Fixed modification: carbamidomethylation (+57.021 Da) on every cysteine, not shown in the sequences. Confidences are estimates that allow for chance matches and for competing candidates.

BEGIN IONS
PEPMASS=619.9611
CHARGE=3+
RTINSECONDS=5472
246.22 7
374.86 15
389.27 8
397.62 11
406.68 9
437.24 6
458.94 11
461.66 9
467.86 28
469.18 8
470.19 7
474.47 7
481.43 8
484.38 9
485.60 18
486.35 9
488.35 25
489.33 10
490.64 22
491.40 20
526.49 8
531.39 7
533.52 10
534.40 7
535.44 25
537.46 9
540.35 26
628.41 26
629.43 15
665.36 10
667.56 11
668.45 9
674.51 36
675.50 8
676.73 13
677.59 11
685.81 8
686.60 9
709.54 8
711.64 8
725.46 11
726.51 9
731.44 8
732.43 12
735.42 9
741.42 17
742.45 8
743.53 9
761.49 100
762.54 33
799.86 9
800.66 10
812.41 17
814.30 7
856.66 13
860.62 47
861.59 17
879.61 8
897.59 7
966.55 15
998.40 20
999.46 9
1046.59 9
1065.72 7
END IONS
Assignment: SPHDPMM[Oxidation]GEVSSVVEIK - favoured, 80% / SPHDPM[Oxidation]MGEVSSVVEIK - outside chance, 15%
The doubt is over which residue is modified.
Protein's organism: Bdellovibrio bacteriovorus
Marked peaks (first sequence): {"y3": 389.27, "y4": 488.35, "y6": 674.51, "y7": 761.49, "y8": 860.62, "y10": 1046.59, "y13++": 711.64, "b4": 437.24, "b6": 665.36, "b7": 812.41, "b7++": 406.68, "b9": 998.40, "b13++": 685.81, "b14++": 735.42, "b15++": 799.86, "b16++": 856.66, "y7-H2O": 743.53, "b10-H2O++": 540.35, "y4 13C": 489.33, "y6 13C": 675.50, "y7 13C": 762.54, "y8 13C": 861.59, "b9 13C": 999.46}

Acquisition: Sample details: organism: Bdellovibrio bacteriovorus; material: cells; extract: sucrose gradient top fraction (soluble cytosolic proteins); method: LTQ Orbitrap Velos, CID, 120 min stepped gradient. Proteins were cut into peptides with trypsin. Frag. method: CID. Expect fragment mass errors of up to 0.5 m/z.